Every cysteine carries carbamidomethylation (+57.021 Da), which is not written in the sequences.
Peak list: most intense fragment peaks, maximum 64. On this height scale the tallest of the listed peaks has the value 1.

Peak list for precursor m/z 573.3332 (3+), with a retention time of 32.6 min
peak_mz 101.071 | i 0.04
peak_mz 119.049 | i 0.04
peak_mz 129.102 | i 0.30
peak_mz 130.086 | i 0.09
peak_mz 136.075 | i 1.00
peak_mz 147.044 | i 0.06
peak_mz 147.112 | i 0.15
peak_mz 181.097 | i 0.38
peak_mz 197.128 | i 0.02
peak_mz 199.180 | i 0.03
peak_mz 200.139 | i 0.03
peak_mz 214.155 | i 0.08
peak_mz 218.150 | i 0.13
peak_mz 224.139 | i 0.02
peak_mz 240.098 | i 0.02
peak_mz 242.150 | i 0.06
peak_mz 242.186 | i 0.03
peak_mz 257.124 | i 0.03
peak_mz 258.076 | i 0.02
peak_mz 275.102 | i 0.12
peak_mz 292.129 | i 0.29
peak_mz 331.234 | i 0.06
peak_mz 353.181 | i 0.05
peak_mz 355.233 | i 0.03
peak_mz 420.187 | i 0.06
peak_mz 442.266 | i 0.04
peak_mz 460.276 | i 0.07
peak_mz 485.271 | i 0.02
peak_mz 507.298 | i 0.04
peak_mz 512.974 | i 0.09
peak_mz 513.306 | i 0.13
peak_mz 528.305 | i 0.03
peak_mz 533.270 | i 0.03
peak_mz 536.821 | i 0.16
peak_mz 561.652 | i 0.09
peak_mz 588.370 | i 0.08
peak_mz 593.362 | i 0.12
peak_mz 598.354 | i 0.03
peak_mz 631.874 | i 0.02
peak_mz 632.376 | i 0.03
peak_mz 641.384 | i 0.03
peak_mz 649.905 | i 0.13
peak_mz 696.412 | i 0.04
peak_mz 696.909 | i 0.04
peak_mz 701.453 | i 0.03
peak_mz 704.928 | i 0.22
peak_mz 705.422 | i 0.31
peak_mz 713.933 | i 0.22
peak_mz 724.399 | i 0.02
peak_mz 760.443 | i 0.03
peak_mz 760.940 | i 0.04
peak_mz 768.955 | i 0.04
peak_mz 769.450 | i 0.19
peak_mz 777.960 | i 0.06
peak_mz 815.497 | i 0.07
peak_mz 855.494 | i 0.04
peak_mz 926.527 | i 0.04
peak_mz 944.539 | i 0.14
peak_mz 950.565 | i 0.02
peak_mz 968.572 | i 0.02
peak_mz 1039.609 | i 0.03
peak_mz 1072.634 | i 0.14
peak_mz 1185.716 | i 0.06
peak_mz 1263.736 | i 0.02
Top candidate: YQQLIKENLKEIAK
Assignment confidence: very strong
Other contenders: none in contention
PTMs: none
Chemical formula: C78H132N20O23
Monoisotopic mass: 1716.9774 Da
Error: +0.2 ppm
Backbone bonds with an ion: 13 of 13
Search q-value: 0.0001
Protein match: Methylmalonate-semialdehyde/malonate-semialdehyde dehydrogenase [acylating], mitochondrial (ALDH6A1, Q02252)
Protein positions: 108-121
Precursor neutral mass: 1716.978 Da
Peak annotations:
mz,ion
101.071,imm. Q
129.102,y1-H2O
130.086,y1-NH3
136.075,imm. Y
147.112,y1
200.139,y2-H2O
214.155,int. QL-CO
218.150,y2
242.150,int. QL
242.186,int. IK
257.124,int. QQ
275.102,b2-NH3
292.129,b2
331.234,y3
355.233,int. QLI
420.187,b3
442.266,y4-H2O
460.276,y4
485.271,int. IKEN
528.305,y9-NH3 2+
533.270,b4
536.821,y9 2+
588.370,y5
593.362,y10 2+
649.905,y11 2+
701.453,y6
704.928,y12-H2O 2+
705.422,y12-NH3 2+
713.933,y12 2+
768.955,y13-H2O 2+
769.450,y13-NH3 2+
777.960,y13 2+
815.497,y7
926.527,y8-H2O
944.539,y8
1072.634,y9
1185.716,y10

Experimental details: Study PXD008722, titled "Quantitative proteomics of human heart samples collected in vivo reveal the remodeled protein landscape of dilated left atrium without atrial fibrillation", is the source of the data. The sample derives from Homo sapiens. Recorded for this sample: material: right atrium biopsy; clinical group: mitral valve regurgitation; fraction: 4. Proteins were digested with trypsin. Acquisition details: instrument Q Exactive, fragmentation HCD.